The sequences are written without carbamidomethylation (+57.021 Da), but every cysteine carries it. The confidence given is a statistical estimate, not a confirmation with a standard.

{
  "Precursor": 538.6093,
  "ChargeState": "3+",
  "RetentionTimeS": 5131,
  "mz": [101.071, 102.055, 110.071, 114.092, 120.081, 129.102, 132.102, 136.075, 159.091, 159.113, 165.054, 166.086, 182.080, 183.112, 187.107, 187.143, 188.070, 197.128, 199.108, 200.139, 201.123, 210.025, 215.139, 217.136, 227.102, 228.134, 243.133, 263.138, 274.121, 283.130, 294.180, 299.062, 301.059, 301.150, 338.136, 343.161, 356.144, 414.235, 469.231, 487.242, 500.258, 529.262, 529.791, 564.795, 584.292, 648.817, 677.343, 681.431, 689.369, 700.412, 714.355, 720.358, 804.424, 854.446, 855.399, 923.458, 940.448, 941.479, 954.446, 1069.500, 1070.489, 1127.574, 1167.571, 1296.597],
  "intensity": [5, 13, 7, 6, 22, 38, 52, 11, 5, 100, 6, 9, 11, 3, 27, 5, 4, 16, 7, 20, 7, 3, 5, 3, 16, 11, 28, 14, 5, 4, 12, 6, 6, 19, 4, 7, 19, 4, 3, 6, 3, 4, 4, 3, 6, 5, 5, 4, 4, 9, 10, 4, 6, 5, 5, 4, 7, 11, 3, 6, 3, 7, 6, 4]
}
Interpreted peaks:
mz,ion
102.055,Imm-E
110.071,Imm-H
114.092,y1-H2O
120.081,Imm-F
132.102,y1
159.113,a2
187.107,b2
199.108,internal-PE-CO
200.139,internal-NL-CO
227.102,internal-PE
228.134,internal-NL
243.133,y2-H2O
301.150,b3
338.136,internal-PEE-H2O
343.161,internal-NLD
356.144,internal-PEE
414.235,b4
469.231,y4-H2O
487.242,y4
500.258,internal-KHFS
529.262,b5
677.343,b12 2+
714.355,y12 2+
1127.574,b10
Candidate sequences:
#1 SVNLDVKHFSPEEL [confident]
Chemical formula: C72H112N18O24; Monoisotopic mass: 1612.8097 Da; Share of listed intensity explained: 59%; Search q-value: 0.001; Protein: Alpha-crystallin B chain (CRYAB, P02511); Location: 76-89; Species: Homo sapiens; Precursor neutral mass: 1612.806 Da

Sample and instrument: organism=Homo sapiens. Conditions of this sample: material: prefrontal cortex, sarkosyl-insoluble filament extract; clinical group: FTLD-TDP type C; extract: sarkosyl-insoluble, chymotrypsin digest; fraction: 4. enzyme=chymotrypsin. The instrument in this experiment was Q Exactive Plus; ions were fragmented by HCD.